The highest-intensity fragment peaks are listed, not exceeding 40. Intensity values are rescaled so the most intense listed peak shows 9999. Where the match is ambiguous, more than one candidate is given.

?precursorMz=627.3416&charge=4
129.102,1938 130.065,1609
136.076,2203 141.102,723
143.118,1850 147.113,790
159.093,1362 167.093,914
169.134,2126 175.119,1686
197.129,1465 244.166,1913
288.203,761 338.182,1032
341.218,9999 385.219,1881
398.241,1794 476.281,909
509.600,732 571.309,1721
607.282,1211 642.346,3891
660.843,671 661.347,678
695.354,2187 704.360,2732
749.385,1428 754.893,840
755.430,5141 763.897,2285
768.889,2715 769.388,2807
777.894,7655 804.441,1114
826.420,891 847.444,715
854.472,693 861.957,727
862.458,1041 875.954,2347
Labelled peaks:
| m/z | ion |
|---|---|
| 341.218 | y3 |
| 755.430 | y7 |
| 642.346 | y6 |
| 769.388 | b12-H2O++ |
| 129.102 | y1-H2O |
| 244.166 | y2 |
| 385.219 | b3 |
| 159.093 | imm(W) |
| 476.281 | y9++ |
| 147.113 | y1 |
ID: LRDK[+58.0055]QWHLEGSFPVLATEPPK (confidence 35%) / anything else (confidence 65%)

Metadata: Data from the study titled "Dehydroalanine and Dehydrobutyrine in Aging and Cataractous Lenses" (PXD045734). The origin of the sample is Homo sapiens. Sample details: material: lens fiber cells; extract: urea-insoluble fraction; lens region: inner nucleus. The enzyme used for digestion was trypsin. Tandem mass spectra were obtained on Q Exactive by means of HCD fragmentation.